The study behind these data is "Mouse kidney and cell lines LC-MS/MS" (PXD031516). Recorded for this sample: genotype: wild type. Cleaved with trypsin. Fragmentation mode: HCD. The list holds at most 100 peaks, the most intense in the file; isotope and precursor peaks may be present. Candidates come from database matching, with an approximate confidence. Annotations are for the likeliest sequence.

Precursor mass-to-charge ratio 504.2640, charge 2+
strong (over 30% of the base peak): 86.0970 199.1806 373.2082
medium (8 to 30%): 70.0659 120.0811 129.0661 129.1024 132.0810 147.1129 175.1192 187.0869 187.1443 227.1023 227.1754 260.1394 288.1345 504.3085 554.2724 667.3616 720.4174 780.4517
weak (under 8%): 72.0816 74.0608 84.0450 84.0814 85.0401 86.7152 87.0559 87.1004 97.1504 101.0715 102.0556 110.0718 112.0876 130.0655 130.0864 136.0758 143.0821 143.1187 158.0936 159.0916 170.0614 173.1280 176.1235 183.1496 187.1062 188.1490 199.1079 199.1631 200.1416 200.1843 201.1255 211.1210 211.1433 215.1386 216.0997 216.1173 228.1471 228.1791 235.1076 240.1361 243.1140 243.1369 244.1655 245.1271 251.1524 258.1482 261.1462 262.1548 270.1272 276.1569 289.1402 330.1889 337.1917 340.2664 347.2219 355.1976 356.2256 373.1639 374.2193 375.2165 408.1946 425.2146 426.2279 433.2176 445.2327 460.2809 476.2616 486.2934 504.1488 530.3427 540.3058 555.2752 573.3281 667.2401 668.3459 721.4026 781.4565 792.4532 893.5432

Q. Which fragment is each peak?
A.
70.0659,P immonium
74.0608,a1
84.0450,E-H2O immonium
84.0814,K-NH3 immonium
86.0970,L/I immonium
87.1004,L/I immonium M+1
102.0556,E immonium
120.0811,F immonium
129.1024,y1-H2O
130.0864,y1-NH3
147.1129,y1
159.0916,W immonium
173.1280,internal SI-CO
183.1496,internal IP-CO
199.1079,internal PE-CO
201.1255,internal SI
211.1433,internal IP
227.1023,internal PE
235.1076,internal FS
258.1482,y2-H2O
260.1394,a2
270.1272,b2-H2O
276.1569,y2
288.1345,b2
289.1402,b2 M+1
355.1976,y3-H2O
373.2082,y3
486.2934,y4
573.3281,y5

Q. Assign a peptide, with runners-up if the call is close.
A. TWFSIPEK
Probability: 99%

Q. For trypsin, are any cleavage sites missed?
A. Zero.

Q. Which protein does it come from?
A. Dihydrofolate reductase (Dhfr, P00375), residues 57 to 64.

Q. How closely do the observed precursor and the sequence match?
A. The error is +1.1 ppm, given a calculated m/z of 504.2635.